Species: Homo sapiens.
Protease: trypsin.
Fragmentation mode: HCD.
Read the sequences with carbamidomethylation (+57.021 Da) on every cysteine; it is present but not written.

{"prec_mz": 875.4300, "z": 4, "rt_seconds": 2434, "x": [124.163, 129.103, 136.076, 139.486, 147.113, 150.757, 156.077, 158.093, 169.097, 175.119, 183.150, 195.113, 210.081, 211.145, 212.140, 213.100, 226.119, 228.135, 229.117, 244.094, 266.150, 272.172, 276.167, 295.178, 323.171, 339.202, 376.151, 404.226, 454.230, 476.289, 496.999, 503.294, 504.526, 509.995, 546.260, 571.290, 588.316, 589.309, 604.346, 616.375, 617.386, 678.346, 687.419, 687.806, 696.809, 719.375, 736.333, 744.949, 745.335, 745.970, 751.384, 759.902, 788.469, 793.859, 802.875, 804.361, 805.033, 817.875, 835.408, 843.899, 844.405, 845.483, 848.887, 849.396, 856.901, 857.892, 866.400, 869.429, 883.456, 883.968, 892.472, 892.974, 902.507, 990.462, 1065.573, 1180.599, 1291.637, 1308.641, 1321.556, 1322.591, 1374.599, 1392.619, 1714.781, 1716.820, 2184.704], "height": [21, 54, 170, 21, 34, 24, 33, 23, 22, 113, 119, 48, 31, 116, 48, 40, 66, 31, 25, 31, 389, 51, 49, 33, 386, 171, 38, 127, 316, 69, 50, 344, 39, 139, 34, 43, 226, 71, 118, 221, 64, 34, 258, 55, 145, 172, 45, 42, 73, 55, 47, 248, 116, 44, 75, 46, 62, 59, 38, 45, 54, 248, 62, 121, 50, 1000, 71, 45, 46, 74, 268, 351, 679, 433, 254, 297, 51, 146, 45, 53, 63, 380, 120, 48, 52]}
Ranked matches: {"EDTGVHSQTHTQAPPQPPAPLQDYGGTAIVQTR as its M+1 isotope": "high, 90%"}
Theoretical neutral mass: 3496.6971 Da | Intensity explained: 82% | Cleavages seen: 17 of 32 | Protein: Protein PRR14L (PRR14L, Q5THK1) | Position in protein: 1780-1812 | Taxon: Homo sapiens | Observed mass: 3497.691 Da (M+1 peak)
Fragment ions: 136.076 (Y immonium), 158.093 (y1-NH3), 169.097 (int. AP), 175.119 (y1), 183.150 (int. PL-CO), 195.113 (int. PP), 211.145 (int. PL), 226.119 (int. PQ), 228.135 (int. VQ), 244.094 (int. QD), 266.150 (int. APP), 276.167 (y2), 323.171 (int. PPQ), 339.202 (int. PLQ), 404.226 (y3), 454.230 (int. PLQD), 476.289 (int. PPAPL), 503.294 (y4), 588.316 (int. PPQPPA), 604.346 (int. PPAPLQ), 616.375 (y5), 687.419 (y6), 687.806 (b13-H2O(2+)), 696.809 (b13(2+)), 736.333 (b14-H2O(2+)), 745.335 (b14(2+)), 751.384 (y14-NH3(2+)), 759.902 (y14(2+)), 788.469 (y7), 793.859 (b15(2+)), 845.483 (y8), 848.887 (b16-H2O(2+)), 849.396 (b16-H2O(2+) 13C), 857.892 (b16(2+)), 883.456 (y17-H2O(2+)), 883.968 (y17-NH3(2+)), 892.472 (y17(2+)), 892.974 (y17(2+) 13C), 902.507 (y9), 990.462 (b19(2+)), 1065.573 (y10), 1180.599 (y11), 1291.637 (y12-NH3), 1308.641 (y12), 1374.599 (b13-H2O), 1392.619 (b13), 1714.781 (b16)